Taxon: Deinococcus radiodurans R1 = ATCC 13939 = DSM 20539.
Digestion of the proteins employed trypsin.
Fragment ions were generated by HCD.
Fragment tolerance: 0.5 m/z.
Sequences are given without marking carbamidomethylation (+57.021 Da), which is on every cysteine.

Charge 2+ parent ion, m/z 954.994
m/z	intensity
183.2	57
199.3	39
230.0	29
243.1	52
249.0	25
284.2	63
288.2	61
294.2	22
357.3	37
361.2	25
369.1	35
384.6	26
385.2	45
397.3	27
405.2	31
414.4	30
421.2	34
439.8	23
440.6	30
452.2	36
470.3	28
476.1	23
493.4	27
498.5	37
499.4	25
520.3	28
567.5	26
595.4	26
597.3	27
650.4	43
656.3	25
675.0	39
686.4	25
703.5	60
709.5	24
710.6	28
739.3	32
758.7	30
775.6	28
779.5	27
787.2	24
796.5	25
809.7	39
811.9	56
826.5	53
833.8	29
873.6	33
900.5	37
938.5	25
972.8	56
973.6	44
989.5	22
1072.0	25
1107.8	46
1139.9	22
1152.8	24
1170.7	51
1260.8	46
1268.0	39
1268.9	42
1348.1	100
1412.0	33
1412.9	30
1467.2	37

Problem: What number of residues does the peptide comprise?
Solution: Peptide length = 18 residues.

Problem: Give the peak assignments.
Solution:
y2+	294.2
y5+	703.5
y7+	873.6
y8+	972.8
y9+	1072.0
y10+	1170.7
y11+	1268.0
y13+	1412.0
y15++	811.9
b3+	288.2
b4+	385.2
b5+	498.5
b8+	739.3
y5-NH3+	686.4
y10-H2O+	1152.8
b6-H2O+	567.5
a5+	470.3
y13+ isotope	1412.9

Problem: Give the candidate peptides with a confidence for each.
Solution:
  TGEPISGPVVVGIM[+15.9949]YVM[+15.9949]K	near certain

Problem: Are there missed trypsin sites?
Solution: Missed sites: 0.